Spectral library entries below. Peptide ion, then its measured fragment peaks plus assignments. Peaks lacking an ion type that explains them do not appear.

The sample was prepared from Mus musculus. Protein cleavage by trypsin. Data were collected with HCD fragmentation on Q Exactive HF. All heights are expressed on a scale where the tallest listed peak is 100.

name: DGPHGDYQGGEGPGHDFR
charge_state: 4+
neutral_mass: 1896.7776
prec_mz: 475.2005
data:
- mz: 101.071
  intensity: 6
  assignment: "imm(Q)"
- mz: 102.055
  intensity: 7
  assignment: "imm(E)"
- mz: 110.071
  intensity: 17
  assignment: "imm(H)"
- mz: 112.087
  intensity: 8
  assignment: "imm(R-NH3)"
- mz: 120.081
  intensity: 10
  assignment: "imm(F)"
- mz: 136.075
  intensity: 21
  assignment: "imm(Y)"
- mz: 157.108
  intensity: 6
  assignment: "y1-H2O"
- mz: 158.092
  intensity: 10
  assignment: "y1-NH3"
- mz: 175.119
  intensity: 100
  assignment: "y1"
- mz: 322.186
  intensity: 22
  assignment: "y2"
- mz: 393.187
  intensity: 6
  assignment: "y7^2"
- mz: 407.167
  intensity: 5
  assignment: "b4"
- mz: 437.214
  intensity: 4
  assignment: "y3"
- mz: 464.185
  intensity: 5
  assignment: "b5"
- mz: 574.272
  intensity: 5
  assignment: "y4"
- mz: 579.215
  intensity: 7
  assignment: "b6"
- mz: 631.293
  intensity: 5
  assignment: "y5"
- mz: 728.348
  intensity: 4
  assignment: "y6"
- mz: 742.278
  intensity: 5
  assignment: "b7"
- mz: 785.370
  intensity: 5
  assignment: "y7"
How sure: 0.99

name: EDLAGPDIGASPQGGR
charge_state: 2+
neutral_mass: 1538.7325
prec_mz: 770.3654
data:
- mz: 175.119
  intensity: 11
  assignment: "y1"
- mz: 213.086
  intensity: 26
  assignment: "internal-PD"
- mz: 226.118
  intensity: 31
  assignment: "internal-PQ"
- mz: 227.066
  intensity: 14
  assignment: "b2-H2O"
- mz: 245.077
  intensity: 48
  assignment: "b2"
- mz: 270.107
  intensity: 23
  assignment: "internal-GPD"
- mz: 289.160
  intensity: 12
  assignment: "y3"
- mz: 340.149
  intensity: 20
  assignment: "b3-H2O"
- mz: 358.159
  intensity: 23
  assignment: "b3"
- mz: 514.271
  intensity: 28
  assignment: "y5"
- mz: 601.302
  intensity: 23
  assignment: "y6"
- mz: 729.362
  intensity: 100
  assignment: "y8"
- mz: 842.443
  intensity: 33
  assignment: "y9"
- mz: 1054.525
  intensity: 60
  assignment: "y11"
- mz: 1111.545
  intensity: 68
  assignment: "y12"
- mz: 1182.575
  intensity: 30
  assignment: "y13"
How sure: 0.90

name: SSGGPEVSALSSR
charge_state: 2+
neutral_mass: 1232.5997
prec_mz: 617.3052
data:
- mz: 102.055
  intensity: 37
  assignment: "imm(E)"
- mz: 112.087
  intensity: 19
  assignment: "imm(R-NH3)"
- mz: 158.092
  intensity: 16
  assignment: "y1-NH3"
- mz: 175.119
  intensity: 88
  assignment: "y1"
- mz: 349.182
  intensity: 14
  assignment: "y3"
- mz: 462.267
  intensity: 12
  assignment: "y4"
- mz: 473.250
  intensity: 12
  assignment: "y9^2"
- mz: 533.303
  intensity: 20
  assignment: "y5"
- mz: 620.334
  intensity: 100
  assignment: "y6"
- mz: 719.403
  intensity: 40
  assignment: "y7"
- mz: 848.445
  intensity: 13
  assignment: "y8"
- mz: 945.493
  intensity: 30
  assignment: "y9"
How sure: 0.99